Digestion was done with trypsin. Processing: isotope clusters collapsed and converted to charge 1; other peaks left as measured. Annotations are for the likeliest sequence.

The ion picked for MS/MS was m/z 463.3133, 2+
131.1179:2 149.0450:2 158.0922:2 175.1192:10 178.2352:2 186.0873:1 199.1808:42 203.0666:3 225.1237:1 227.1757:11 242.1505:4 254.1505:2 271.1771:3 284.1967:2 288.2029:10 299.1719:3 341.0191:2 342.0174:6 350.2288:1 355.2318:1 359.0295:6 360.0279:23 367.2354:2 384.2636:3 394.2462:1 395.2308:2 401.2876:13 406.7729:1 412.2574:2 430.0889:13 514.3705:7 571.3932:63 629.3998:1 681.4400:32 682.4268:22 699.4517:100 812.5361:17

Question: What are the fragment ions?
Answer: 158.0922 = y(1)-NH3; 175.1192 = y(1); 186.0873 = int(QG); 199.1808 = a(2); 227.1757 = b(2); 242.1505 = int(LQ); 271.1771 = y(2)-NH3; 284.1967 = int(GIL); 288.2029 = y(2); 299.1719 = int(LQG); 350.2288 = y(6)++; 355.2318 = b(3); 384.2636 = y(3)-NH3; 394.2462 = b(4)-H2O; 395.2308 = b(4)-NH3; 401.2876 = y(3); 406.7729 = y(7)++; 412.2574 = b(4); 514.3705 = y(4); 571.3932 = y(5); 682.4268 = y(6)-NH3; 699.4517 = y(6); 812.5361 = y(7)

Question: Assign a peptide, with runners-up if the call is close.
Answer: LLQGILLR
Confidence in the match: 0.99

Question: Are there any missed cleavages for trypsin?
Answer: No.